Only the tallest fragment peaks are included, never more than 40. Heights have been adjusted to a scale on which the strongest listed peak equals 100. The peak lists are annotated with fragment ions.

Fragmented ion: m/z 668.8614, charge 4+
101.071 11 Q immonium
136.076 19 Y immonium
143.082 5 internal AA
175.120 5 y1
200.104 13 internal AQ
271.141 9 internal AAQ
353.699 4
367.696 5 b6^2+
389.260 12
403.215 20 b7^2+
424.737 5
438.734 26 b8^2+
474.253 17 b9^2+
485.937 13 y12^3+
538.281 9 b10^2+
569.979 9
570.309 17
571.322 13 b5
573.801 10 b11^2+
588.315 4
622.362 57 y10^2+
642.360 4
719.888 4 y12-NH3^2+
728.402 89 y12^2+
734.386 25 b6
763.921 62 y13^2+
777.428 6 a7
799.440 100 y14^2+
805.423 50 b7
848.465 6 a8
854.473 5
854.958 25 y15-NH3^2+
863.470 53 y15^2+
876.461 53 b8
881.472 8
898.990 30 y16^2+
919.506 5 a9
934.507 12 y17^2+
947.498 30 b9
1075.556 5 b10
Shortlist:
  LRTEAYAAAQAAPDVRQEKVDTLR, high
Modified residues: none | Calculated mass: 2671.4042 Da | Error: +4.6 ppm | Intensity explained: 92% | Bonds covered: 10 of 23 | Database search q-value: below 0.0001 | Protein: Negative regulator of flagellin synthesis (flgM, Q72EP6) | Residues: 52-75 | Protein's organism: Nitratidesulfovibrio vulgaris | Neutral mass: 2671.416 Da | Order taken from the database: L1-A5, P13-D14, V15-L23

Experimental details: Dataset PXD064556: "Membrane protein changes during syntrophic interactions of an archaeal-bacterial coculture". Species listed for the study: Nitratidesulfovibrio vulgaris str. Hildenborough and Methanococcus maripaludis S2. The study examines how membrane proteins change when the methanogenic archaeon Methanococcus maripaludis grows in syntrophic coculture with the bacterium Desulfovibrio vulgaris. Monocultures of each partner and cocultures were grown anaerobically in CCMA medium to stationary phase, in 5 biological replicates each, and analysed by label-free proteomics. Sample details: material: whole cells; medium: CCMA medium, anaerobic, 37 °C; time: stationary phase. Proteolysis: trypsin. The peptide ions were fragmented by HCD; the mass spectrometer was Orbitrap Exploris 480.